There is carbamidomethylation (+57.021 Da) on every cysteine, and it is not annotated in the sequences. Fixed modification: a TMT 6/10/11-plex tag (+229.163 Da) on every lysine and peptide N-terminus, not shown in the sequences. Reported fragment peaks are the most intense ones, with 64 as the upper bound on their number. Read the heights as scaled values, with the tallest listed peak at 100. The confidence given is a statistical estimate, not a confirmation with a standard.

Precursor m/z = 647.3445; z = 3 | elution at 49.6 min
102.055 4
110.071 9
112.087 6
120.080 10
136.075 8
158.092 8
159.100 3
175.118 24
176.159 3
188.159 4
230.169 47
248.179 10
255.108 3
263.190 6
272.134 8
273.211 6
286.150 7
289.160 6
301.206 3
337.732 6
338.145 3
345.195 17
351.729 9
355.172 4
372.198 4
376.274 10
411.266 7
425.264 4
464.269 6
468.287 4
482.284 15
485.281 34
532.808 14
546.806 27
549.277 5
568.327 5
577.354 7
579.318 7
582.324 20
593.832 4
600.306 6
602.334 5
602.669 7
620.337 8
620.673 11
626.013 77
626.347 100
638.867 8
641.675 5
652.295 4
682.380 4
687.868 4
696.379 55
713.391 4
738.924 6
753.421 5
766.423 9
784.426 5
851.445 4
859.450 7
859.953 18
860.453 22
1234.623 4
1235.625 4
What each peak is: 175.118 -> y1, 289.160 -> y2, 549.277 -> y4, 345.195 -> b1, 351.729 -> b2 2+, 425.264 -> b3 2+, 482.284 -> b4 2+, 546.806 -> b5 2+, 582.324 -> b6 2+, 638.867 -> b7 2+, 696.379 -> b8 2+, 158.092 -> y1-NH3, 272.134 -> y2-NH3, 372.198 -> y3-CH4SO, 485.281 -> y4-CH4SO, 600.306 -> y5-CH4SO, 713.391 -> y6-CH4SO, 784.426 -> y7-CH4SO, 687.868 -> b8-NH3 2+, 626.013 -> prec-CH4SO 3+, 641.675 -> prec-NH3 3+, 102.055 -> immonium E, 112.087 -> immonium R-NH3, 120.080 -> immonium F, 230.169 -> tag ion, 626.347 -> prec-CH4SO 3+ isotope
Sequences that fit:
1) DKFNEALDIM[Oxidation]NR - 0.99
Mods: oxidation on M10 | Chemical formula: C78[13C]8H140N20[15N]2O26S | Calculated monoisotopic mass: 1939.0239 Da | Matched intensity: 67% | Cleavages seen: 10 of 11 | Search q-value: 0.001 | Organism: Mus musculus | Residues whose order the peaks leave open: I9-M10

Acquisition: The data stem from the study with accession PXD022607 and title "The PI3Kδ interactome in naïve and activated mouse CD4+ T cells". The sample was prepared from Mus musculus. Sample details: material: CD4+ T cell blasts; extract: streptavidin affinity purification; mixed: p110δ-AviTag vs control pull-down, unstimulated vs TCR-stimulated. Protease: trypsin. For these measurements the instrument was Q Exactive Plus and fragmentation was done by HCD.